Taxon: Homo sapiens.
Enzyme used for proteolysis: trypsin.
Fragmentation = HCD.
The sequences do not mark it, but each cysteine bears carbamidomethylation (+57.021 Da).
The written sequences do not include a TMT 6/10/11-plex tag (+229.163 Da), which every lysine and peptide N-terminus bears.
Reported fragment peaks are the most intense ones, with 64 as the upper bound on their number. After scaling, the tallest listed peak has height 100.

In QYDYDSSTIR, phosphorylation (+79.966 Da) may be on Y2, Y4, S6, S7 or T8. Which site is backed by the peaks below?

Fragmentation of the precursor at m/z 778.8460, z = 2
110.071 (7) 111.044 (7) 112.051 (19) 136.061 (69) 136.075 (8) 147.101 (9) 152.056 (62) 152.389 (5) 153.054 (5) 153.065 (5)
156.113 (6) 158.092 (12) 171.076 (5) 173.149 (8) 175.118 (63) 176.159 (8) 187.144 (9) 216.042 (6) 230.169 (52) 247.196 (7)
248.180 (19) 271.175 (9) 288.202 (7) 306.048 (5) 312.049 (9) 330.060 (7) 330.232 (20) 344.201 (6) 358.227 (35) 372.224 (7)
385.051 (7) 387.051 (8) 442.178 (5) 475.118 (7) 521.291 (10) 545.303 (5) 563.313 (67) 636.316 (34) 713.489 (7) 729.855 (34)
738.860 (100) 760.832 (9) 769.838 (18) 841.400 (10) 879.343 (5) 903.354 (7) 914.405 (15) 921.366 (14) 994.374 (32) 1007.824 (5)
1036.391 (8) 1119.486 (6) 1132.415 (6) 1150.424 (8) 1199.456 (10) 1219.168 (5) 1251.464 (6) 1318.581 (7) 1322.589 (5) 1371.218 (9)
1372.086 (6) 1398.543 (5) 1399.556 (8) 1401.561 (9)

b2 at 521.291, b3 at 636.316 and y7 at 921.366: consistent with Y4, not with Y2. y5 at 563.313, b4 at 879.343 and b5 at 994.374 can be matched with the modification on Y4, but not with it on S6. For y5 at 563.313, b4 at 879.343 and b5 at 994.374, Y4 gives a match and placement on S7 gives none. The modified site is Y4, giving QYDY[+79.9663]DSSTIR.

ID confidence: firm
Peak annotations:
imm. Y 136.075
y1-NH3 158.092
y1 175.118
imm. Y(ph) 216.042
tag ion 230.169
y2-NH3 271.175
y2 288.202
a1 330.232
b1 358.227
y3-NH3 372.224
b2 521.291
y5-H2O 545.303
y5 563.313
b3 636.316
parent-H3PO4²⁺ 729.855
parent-H2O²⁺ 769.838
b4 879.343
y7-H2O 903.354
y7 921.366
b5 994.374
y8 1036.391
b7-H2O 1150.424
y9 1199.456
b8-H2O 1251.464